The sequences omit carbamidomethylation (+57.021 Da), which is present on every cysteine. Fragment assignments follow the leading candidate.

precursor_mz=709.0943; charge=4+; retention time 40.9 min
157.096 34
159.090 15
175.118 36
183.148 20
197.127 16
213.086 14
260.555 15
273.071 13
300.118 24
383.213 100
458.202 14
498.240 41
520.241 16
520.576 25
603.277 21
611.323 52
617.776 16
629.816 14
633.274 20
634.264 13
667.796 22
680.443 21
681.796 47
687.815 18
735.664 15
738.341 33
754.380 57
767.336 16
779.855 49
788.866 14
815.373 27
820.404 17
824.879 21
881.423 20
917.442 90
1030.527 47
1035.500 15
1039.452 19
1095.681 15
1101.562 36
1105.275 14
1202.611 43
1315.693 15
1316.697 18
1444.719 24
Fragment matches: 157.096 -> b2; 159.090 -> imm(W); 175.118 -> y1; 197.127 -> internal VP; 300.118 -> internal PSD; 383.213 -> y3; 498.240 -> y4; 611.323 -> y5; 754.380 -> y6; 917.442 -> y7; 1030.527 -> y8; 1101.562 -> y9; 1202.611 -> y10; 1315.693 -> y11; 1316.697 -> y11 isotope
Top candidate: GVPSDWATHMIGHELTALYE[Methyl]IDHAR
Reliability: good
Calculated mass: 2832.3653 Da
Mass error: -6.1 ppm
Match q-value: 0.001
Species: Flavobacterium johnsoniae
Order not fixed by the main ion series: G1-V2, P3-E14, H23-A24

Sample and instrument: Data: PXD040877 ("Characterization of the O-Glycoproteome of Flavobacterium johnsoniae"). The sample material stems from Flavobacterium johnsoniae UW101. The sample: strain: UW101; material: soluble fraction; extract: SDS-PAGE gel bands, trypsin digest. Digestion enzyme: trypsin. Which instrument? Orbitrap Fusion Lumos.